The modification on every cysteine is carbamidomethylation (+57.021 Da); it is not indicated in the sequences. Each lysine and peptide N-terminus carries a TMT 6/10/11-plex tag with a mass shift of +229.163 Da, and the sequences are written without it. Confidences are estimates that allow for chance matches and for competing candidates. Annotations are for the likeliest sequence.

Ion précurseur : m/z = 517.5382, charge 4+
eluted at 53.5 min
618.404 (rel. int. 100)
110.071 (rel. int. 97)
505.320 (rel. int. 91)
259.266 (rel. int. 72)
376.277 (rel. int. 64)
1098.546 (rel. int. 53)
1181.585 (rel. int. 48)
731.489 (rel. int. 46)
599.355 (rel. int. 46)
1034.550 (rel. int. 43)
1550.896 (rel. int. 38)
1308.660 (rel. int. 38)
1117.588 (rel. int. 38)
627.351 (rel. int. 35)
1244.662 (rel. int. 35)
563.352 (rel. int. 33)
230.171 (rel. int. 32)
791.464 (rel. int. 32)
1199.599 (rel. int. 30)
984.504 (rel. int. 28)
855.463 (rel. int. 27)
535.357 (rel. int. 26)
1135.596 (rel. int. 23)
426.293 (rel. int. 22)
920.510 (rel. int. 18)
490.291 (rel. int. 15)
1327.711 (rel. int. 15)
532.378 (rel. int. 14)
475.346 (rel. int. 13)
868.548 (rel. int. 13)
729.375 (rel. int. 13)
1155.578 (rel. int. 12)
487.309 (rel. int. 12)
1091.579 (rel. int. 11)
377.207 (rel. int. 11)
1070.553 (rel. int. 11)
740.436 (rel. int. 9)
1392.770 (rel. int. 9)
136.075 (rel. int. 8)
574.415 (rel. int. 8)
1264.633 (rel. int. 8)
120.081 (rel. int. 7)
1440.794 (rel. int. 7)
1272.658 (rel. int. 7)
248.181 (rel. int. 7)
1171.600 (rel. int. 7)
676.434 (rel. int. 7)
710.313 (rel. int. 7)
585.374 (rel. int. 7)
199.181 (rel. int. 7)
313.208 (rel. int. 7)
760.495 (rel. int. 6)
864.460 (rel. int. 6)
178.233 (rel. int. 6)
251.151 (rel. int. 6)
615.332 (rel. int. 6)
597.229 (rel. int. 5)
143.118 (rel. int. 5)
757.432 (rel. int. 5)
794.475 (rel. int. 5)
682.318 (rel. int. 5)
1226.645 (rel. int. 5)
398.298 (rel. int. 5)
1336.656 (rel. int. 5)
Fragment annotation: 618.404: y3 | 110.071: H immonium | 505.320: y2 | 376.277: y1 | 1098.546: b7 | 1181.585: b8-H2O | 731.489: y4 | 599.355: a3 | 1034.550: b7-CH4SO | 1308.660: a9 | 627.351: b3 | 563.352: b3-CH4SO | 230.171: cleaved tag | 791.464: b5-CH4SO | 1199.599: b8 | 984.504: b6 | 855.463: b5 | 1135.596: b8-CH4SO | 426.293: b2-CH4SO | 920.510: b6-CH4SO | 490.291: b2 | 1327.711: y9 | 868.548: y5 | 487.309: y2-H2O | 377.207: b1 | 1070.553: a7 | 740.436: b4 | 1440.794: y10 | 1272.658: b9-CH4SO | 1171.600: a8 | 676.434: b4-CH4SO | 251.151: int(LH) | 1336.656: b9
Possible identities:
  M[Oxidation]LHLDENTHLIEK [uncertain]
  M[Oxidation]IHLDENTHLIEK [uncertain]
The sequence fits with Ile and with Leu.

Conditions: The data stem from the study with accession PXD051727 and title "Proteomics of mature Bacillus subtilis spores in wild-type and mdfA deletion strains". Material from Bacillus subtilis PY79 was analysed. Experimental condition: strain: PY79; material: mature spores; extract: high pH reversed-phase peptide fraction; fraction: 3. Protease: trypsin. These spectra were measured on Orbitrap Fusion.